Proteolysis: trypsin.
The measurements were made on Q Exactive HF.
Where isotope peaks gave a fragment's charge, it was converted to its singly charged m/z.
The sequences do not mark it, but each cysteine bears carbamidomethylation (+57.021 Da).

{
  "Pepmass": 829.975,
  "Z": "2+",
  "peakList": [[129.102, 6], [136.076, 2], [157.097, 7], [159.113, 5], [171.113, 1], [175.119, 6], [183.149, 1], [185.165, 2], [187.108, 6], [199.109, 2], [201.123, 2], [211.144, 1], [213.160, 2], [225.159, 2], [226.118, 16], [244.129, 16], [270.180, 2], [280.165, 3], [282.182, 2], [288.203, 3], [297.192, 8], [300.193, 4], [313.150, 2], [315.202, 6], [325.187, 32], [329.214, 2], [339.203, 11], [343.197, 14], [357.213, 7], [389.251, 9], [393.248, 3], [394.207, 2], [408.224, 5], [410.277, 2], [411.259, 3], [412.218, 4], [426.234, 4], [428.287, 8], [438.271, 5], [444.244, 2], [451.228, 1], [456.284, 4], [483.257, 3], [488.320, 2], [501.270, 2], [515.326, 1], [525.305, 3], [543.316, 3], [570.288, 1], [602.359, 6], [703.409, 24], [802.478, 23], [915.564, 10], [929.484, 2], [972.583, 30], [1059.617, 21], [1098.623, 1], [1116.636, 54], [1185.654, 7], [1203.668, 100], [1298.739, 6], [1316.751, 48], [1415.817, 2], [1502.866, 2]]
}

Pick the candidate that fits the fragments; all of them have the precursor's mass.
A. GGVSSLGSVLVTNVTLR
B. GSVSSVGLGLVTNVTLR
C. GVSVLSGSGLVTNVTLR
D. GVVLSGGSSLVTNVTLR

It is C, GVSVLSGSGLVTNVTLR. b and y ions matched to peaks: 9 for A, 11 for B, 20 for C and 12 for D.

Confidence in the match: 0.99
Interpreted peaks:
- y1, 175.119
- y2, 288.203
- y3, 389.251
- y4, 488.320
- y5, 602.359
- y6, 703.409
- y7, 802.478
- y8, 915.564
- y9, 972.583
- y10, 1059.617
- y11, 1116.636
- y12, 1203.668
- y13, 1316.751
- y14, 1415.817
- y15, 1502.866
- b2, 157.097
- b3, 244.129
- b4, 343.197
- b5, 456.284
- b6, 543.316
- y11-H2O, 1098.623
- y12-H2O, 1185.654
- y13-H2O, 1298.739
- b3-H2O, 226.118
- b4-H2O, 325.187
- b5-H2O, 438.271
- b6-H2O, 525.305
- a2, 129.102
- a4, 315.202
- a5, 428.287
- internal-VS-CO, 159.113
- internal-GL, 171.113
- internal-VL-CO, 185.165
- internal-VS, 187.108
- internal-LS, 201.123
- internal-VL, 213.160
- internal-GLV, 270.180
- internal-SVL-H2O, 282.182
- internal-SVL, 300.193
- internal-VLSG, 357.213